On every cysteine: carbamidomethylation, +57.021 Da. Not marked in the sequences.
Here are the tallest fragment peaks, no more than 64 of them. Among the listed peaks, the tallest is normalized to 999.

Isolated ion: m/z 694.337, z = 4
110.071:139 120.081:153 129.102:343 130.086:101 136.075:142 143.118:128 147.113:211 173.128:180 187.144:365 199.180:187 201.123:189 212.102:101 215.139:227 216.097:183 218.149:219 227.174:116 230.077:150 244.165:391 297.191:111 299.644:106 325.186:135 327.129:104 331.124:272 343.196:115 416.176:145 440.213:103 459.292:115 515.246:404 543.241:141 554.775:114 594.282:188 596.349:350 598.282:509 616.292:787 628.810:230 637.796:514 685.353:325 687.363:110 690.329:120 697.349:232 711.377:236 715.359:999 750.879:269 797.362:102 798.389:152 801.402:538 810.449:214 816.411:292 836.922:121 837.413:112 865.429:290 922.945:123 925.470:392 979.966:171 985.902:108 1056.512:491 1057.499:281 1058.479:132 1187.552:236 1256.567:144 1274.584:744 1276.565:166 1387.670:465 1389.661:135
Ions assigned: imm. H (110.071), y1-H2O (129.102), y1-NH3 (130.086), y1 (147.113), internal TI-CO (187.144), internal IL-CO (199.180), y2-NH3 (201.123), internal TI (215.139), internal TN (216.097), y2 (218.149), internal IL (227.174), internal ND (230.077), b6-H2O++ (299.644), internal TND (331.124), internal GATI (343.196), b4 (416.176), y4 (459.292), b5 (515.246), b11-NH3++ (543.241), y10++ (594.282), y5 (596.349), b6-H2O (598.282), b6 (616.292), b13++ (637.796), a7 (687.363), b7-H2O (697.349), y6 (711.377), b7 (715.359), b15++ (750.879), y14++ (801.402), y7 (810.449), b8 (816.411), y15++ (836.922), y16++ (865.429), y17++ (922.945), y8 (925.470), y18++ (979.966), y9 (1056.512), y10 (1187.552), b13-H2O (1256.567), b13 (1274.584), b14 (1387.670)
Proposed sequence: KDGDVTVTNDGATILSMMDVDHQIAK
Confidence: very strong
PTMs: none; Chemical formula: C115H192N32O43S2; Calculated monoisotopic mass: 2773.3262 Da; Cleavages seen: 21 of 25; Protein match: T-complex protein 1 subunit epsilon (CCT5, P48643); Position in protein: 64-89; Protein's organism: Homo sapiens; Measured neutral mass: 2773.319 Da

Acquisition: The sample analysed here came from Homo sapiens. Fragmentation: HCD.